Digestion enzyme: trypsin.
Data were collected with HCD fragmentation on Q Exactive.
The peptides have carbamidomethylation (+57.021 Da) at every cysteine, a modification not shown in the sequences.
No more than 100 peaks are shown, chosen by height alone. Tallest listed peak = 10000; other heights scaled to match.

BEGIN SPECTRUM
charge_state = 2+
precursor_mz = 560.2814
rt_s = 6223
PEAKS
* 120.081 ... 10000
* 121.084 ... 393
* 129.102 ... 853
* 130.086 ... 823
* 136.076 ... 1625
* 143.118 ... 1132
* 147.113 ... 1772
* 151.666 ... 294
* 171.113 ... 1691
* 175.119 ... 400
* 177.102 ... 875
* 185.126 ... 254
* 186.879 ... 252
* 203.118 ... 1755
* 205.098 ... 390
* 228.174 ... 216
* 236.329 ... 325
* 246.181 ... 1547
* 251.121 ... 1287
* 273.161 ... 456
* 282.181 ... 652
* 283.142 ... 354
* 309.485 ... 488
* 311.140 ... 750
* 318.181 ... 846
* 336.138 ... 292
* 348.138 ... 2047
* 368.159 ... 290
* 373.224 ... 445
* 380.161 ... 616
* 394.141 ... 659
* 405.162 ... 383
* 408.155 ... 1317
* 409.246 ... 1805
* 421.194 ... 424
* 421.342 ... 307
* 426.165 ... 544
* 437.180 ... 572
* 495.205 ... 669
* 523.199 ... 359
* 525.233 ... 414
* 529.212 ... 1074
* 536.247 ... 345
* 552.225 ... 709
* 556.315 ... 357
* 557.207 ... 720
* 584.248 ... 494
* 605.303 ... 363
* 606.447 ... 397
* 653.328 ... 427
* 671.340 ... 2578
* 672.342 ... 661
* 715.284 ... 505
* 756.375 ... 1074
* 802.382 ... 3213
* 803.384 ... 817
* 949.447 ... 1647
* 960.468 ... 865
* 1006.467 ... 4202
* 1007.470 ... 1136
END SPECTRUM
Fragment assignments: 147.113 y1, 246.181 y2, 409.246 y3, 556.315 y4, 671.340 y5, 802.382 y6, 949.447 y7, 1006.467 y8, 171.113 b2, 318.181 b3, 129.102 y1-H2O, 130.086 y1-NH3, 653.328 y5-H2O, 143.118 a2, 177.102 int(GF-CO), 205.098 int(GF), 283.142 int(FY-CO), 311.140 int(FY), 336.138 int(GFM), 394.141 int(FMS[Formyl]), 408.155 int(S[Formyl]FY-H2O), 426.165 int(S[Formyl]FY), 525.233 int(S[Formyl]FYV), 557.207 int(MS[Formyl]FY), 120.081 immonium F, 136.076 immonium Y, 121.084 immonium F 13C, 672.342 y5 13C, 803.384 y6 13C, 1007.470 y8 13C
Match: LGFMS[Formyl]FYVK - 0.90
Modifications: formylation on S5
Chemical formula: C55H78N10O13S
Error: +1.1 ppm
Backbone bonds with an ion: 8 of 8
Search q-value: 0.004
Order not fixed by the main ion series: none